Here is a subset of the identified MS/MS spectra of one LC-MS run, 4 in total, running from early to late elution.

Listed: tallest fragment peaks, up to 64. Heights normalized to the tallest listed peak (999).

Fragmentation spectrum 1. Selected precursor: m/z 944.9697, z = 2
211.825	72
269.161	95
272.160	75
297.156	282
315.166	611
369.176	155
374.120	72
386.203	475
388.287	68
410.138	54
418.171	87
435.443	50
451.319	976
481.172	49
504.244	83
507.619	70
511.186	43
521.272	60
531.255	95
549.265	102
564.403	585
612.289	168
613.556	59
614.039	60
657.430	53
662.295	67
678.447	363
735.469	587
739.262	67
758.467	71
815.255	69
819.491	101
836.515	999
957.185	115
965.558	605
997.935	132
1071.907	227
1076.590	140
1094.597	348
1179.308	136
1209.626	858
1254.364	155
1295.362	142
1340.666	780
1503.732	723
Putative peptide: NSIAYMDEETGNLK[TMTpro] [0.99]
PTMs: a TMTpro tag on K14; Formula: C74[13C]7H130N18[15N]2O29S; Calculated monoisotopic mass: 1887.9209 Da; Protein match: Collagen alpha-2(I) chain (COL1A2, P08123); Protein's organism: Homo sapiens
Peak identities:
* 272.160 = int(SIA)
* 297.156 = b3-H2O
* 315.166 = b3
* 369.176 = b4-NH3
* 374.120 = int(DEE)
* 386.203 = b4
* 410.138 = int(YMD)
* 451.319 = y1
* 481.172 = int(AYMD)
* 521.272 = a5
* 531.255 = b5-H2O
* 549.265 = b5
* 564.403 = y2
* 662.295 = b6-H2O
* 678.447 = y3
* 735.469 = y4
* 819.491 = y5-NH3
* 836.515 = y5
* 965.558 = y6
* 1076.590 = y7-H2O
* 1094.597 = y7
* 1209.626 = y8
* 1340.666 = y9
* 1503.732 = y10

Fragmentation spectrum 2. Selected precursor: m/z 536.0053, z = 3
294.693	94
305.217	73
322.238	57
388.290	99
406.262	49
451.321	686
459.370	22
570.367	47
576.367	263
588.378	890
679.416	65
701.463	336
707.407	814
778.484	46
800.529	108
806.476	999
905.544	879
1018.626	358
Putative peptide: [TMTpro]-TIGMVVIHK[TMTpro] [0.99]
PTMs: a TMTpro tag on the N-terminus and a TMTpro tag on K9; Formula: C61[13C]14H130N14[15N]4O17S; Calculated monoisotopic mass: 1604.9933 Da; Protein match: N(4)-(beta-N-acetylglucosaminyl)-L-asparaginase (AGA, P20933); Protein's organism: Homo sapiens; Specificity: one end was not made by the enzyme
Peak identities:
* 294.693 = y2^2
* 305.217 = tag ion
* 406.262 = b1
* 451.321 = y1
* 570.367 = y2-H2O
* 576.367 = b3
* 588.378 = y2
* 679.416 = a4
* 701.463 = y3
* 707.407 = b4
* 778.484 = a5
* 800.529 = y4
* 806.476 = b5
* 905.544 = b6
* 1018.626 = b7

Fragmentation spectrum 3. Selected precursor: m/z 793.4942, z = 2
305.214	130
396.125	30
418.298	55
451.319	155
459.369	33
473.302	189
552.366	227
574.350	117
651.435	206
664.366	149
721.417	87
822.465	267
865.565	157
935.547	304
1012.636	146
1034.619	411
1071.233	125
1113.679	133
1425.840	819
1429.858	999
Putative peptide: [TMTpro]-PATFTIVTK[TMTpro] [0.99]
PTMs: a TMTpro tag on the N-terminus and a TMTpro tag on K9; Formula: C62[13C]14H126N12[15N]4O19; Calculated monoisotopic mass: 1584.9736 Da; Protein match: Filamin-C (FLNC, Q14315); Protein's organism: Homo sapiens
Peak identities:
* 305.214 = tag ion
* 451.319 = y1
* 473.302 = b2
* 552.366 = y2
* 574.350 = b3
* 651.435 = y3
* 721.417 = b4
* 822.465 = b5
* 865.565 = y5
* 935.547 = b6
* 1012.636 = y6
* 1034.619 = b7
* 1113.679 = y7

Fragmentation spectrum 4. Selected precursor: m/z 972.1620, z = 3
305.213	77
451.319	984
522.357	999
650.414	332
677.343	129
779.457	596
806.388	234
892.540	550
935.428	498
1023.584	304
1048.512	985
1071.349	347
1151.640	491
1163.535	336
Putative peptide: [TMTpro]-DQEEELDEQAGTIQMLEQAK[TMTpro] as its M+1 isotope [0.99]
PTMs: a TMTpro tag on the N-terminus and a TMTpro tag on K20; Formula: C110[13C]14H203N27[15N]4O46S; Calculated monoisotopic mass: 2912.4570 Da; Protein match: Unconventional myosin-XVIIIa (MYO18A, Q92614); Protein's organism: Homo sapiens
Peak identities:
* 305.213 = tag ion
* 451.319 = y1
* 522.357 = y2
* 650.414 = y3
* 677.343 = b3
* 779.457 = y4
* 806.388 = b4
* 892.540 = y5
* 935.428 = b5
* 1023.584 = y6
* 1048.512 = b6
* 1151.640 = y7
* 1163.535 = b7

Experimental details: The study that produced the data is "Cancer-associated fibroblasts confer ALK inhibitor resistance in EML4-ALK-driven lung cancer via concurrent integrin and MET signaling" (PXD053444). Sample organism: Homo sapiens. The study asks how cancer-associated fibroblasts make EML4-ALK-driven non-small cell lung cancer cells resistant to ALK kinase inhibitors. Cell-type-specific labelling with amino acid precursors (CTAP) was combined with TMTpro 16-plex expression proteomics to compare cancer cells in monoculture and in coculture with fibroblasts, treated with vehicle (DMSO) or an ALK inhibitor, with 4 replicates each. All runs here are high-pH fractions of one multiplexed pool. The sample: run type: fraction series; extract: whole proteome (no phospho-enrichment); tmt channels: vehicle (DMSO) or ALK inhibitor (AL1), monoculture or coculture with fibroblasts, 4 replicates each; fraction: 03. Proteins were digested with trypsin. What were the spectra measured on? Q Exactive.